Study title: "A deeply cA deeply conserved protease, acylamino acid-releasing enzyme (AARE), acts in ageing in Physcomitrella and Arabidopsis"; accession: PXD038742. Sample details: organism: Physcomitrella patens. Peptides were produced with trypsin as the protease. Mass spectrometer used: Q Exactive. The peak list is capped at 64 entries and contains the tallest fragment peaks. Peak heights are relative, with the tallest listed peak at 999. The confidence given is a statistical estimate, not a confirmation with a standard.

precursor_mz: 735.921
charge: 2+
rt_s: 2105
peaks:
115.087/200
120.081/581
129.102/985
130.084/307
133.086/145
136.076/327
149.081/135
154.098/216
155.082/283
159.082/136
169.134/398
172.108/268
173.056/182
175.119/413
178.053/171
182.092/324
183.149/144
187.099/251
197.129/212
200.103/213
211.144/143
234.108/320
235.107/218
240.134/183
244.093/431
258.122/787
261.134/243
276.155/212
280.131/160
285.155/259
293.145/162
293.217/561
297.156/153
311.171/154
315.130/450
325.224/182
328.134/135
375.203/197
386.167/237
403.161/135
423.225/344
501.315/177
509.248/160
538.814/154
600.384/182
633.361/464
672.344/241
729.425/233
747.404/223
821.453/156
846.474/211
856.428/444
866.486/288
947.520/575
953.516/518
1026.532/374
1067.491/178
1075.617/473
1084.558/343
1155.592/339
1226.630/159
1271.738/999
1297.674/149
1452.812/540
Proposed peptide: QAPVKTVNPLFEK (99%)
Mods: none
Monoisotopic mass: 1469.8242 Da
Share of listed intensity explained: 37%
Bonds covered: 9 of 12
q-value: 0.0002
Measured neutral mass: 1469.827 Da
Labelled peaks:
mz,ion
1271.738,y11
129.102,y1-H2O
120.081,immonium F
947.520,y8
1075.617,y9
633.361,y5
423.225,y3
182.092,b2-H2O
130.084,y1-NH3
172.108,a2
747.404,y6
200.103,b2
276.155,y2
846.474,y7
325.224,int PVK
280.131,b3-NH3
821.453,b8-NH3
311.171,int VNP
297.156,b3